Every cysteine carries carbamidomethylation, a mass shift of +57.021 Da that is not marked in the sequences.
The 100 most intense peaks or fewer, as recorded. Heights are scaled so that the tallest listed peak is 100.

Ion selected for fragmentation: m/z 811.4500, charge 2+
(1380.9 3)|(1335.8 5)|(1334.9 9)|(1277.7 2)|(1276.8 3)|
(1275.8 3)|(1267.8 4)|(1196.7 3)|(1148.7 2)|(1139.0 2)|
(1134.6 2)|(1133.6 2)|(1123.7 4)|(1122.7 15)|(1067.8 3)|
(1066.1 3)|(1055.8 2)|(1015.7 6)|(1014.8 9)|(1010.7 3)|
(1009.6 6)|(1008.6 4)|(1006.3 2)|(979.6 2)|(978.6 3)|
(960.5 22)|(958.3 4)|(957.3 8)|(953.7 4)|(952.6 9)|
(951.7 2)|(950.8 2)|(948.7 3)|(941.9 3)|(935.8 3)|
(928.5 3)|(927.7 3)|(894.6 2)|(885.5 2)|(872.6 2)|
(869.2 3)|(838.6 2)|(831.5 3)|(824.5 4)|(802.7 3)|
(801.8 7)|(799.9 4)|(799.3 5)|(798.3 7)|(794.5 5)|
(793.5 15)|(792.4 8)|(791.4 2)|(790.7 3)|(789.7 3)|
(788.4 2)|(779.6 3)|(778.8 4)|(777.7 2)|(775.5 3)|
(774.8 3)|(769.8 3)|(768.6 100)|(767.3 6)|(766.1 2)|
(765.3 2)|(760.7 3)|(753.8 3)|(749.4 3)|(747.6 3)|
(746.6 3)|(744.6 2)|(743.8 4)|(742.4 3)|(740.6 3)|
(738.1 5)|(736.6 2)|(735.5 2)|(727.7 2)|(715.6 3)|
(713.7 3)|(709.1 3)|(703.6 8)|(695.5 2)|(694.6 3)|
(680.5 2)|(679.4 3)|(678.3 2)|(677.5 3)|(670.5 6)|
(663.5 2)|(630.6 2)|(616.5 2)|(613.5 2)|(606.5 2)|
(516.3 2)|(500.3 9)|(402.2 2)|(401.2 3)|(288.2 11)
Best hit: KIIAEDQGPGIPDIR
Reliability: almost certain, 99%
Modifications: none
Calculated mass: 1620.8835 Da
Intensity explained: 17%
Bond coverage: 6 of 14
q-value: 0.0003
Source protein: Serine/threonine-protein kinase RsbT (rsbT, P42411)
Taxon: Bacillus subtilis
Cleavage: one end was not made by the enzyme
Stretches of unproven order: K1-I2, I3-A4, E5-Q7, G8-G10, P12-D13, I14-R15
Labelled peaks: 1122.7: b11; 288.2: y2; 1334.9: b13; 500.3: y4; 952.6: y9 or b9; 1009.6: b10; 1335.8: b13 isotope; 824.5: y8; 1123.7: b11 isotope; 1380.9: y13; 1196.7: y11; 1010.7: b10 isotope; 838.6: b8-NH3; 613.5: y5

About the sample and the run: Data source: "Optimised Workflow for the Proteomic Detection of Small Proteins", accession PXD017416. This one is from Bacillus subtilis subsp. subtilis str. 168. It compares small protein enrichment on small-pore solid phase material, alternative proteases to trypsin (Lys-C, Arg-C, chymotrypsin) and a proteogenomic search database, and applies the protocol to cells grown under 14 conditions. Sample details: strain: 168 trp+; material: cells (intracellular proteins); extract: Arg-C digest; method: LTQ Orbitrap Elite, CID. Protein cleavage by trypsin. Which fragmentation method? CID. MS2 resolution: low (0.5 m/z tolerance).